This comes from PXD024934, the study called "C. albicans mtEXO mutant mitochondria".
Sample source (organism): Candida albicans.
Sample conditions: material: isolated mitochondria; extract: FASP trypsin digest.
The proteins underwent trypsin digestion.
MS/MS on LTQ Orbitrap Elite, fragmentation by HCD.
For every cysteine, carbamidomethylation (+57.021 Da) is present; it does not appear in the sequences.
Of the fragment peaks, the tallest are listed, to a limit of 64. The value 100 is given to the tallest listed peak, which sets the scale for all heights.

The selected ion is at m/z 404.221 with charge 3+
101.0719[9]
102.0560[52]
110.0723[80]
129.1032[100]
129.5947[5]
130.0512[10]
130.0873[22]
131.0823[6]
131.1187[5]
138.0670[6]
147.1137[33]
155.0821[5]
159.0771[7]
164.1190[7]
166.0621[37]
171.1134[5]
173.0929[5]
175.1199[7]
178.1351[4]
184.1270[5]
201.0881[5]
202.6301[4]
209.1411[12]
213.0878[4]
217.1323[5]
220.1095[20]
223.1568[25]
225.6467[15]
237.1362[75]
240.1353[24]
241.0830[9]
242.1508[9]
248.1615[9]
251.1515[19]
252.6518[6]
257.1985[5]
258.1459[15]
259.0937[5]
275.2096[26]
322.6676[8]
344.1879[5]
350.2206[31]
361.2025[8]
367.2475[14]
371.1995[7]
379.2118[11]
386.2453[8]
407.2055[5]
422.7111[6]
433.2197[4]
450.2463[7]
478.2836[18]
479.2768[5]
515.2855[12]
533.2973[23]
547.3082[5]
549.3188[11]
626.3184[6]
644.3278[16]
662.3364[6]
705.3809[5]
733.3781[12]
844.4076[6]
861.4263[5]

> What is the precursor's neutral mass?
It is 1209.641 Da, since (m/z − 1.00728) × 3 gives that value.

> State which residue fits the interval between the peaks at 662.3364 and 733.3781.
The gap equals 71.0417 and corresponds to alanine (A), which has a residue mass of 71.0371.

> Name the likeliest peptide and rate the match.
VHIQAEEEKK [very strong]

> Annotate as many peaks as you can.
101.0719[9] Q immonium
102.0560[52] E immonium
110.0723[80] H immonium
129.1032[100] y1-H2O+
129.5947[5] y2-NH3++
130.0512[10] ?
130.0873[22] y1-NH3+
131.0823[6] ?
131.1187[5] ?
138.0670[6] ?
147.1137[33] y1+
155.0821[5] ?
159.0771[7] ?
164.1190[7] ?
166.0621[37] ?
171.1134[5] ?
173.0929[5] AE-CO internal
175.1199[7] ?
178.1351[4] ?
184.1270[5] ?
201.0881[5] AE internal
202.6301[4] y3++
209.1411[12] a2+
213.0878[4] ?
217.1323[5] ?
220.1095[20] ?
223.1568[25] HI-CO internal
225.6467[15] ?
237.1362[75] b2+
240.1353[24] ?
241.0830[9] EE-H2O internal
242.1508[9] IQ internal
248.1615[9] ?
251.1515[19] HI internal
252.6518[6] ?
257.1985[5] y2-H2O+
258.1459[15] y4-H2O++
259.0937[5] EE internal
275.2096[26] y2+
322.6676[8] y5-H2O++
344.1879[5] ?
350.2206[31] b3+
361.2025[8] ?
367.2475[14] ?
371.1995[7] y9+++
379.2118[11] HIQ internal
386.2453[8] y3-H2O+
407.2055[5] ?
422.7111[6] y7-NH3++
433.2197[4] ?
450.2463[7] HIQA internal
478.2836[18] b4+
479.2768[5] ?
515.2855[12] y4-H2O+
533.2973[23] y4+
547.3082[5] ?
549.3188[11] b5+
626.3184[6] ?
644.3278[16] y5-H2O+
662.3364[6] y5+
705.3809[5] ?
733.3781[12] y6+
844.4076[6] y7-NH3+
861.4263[5] ?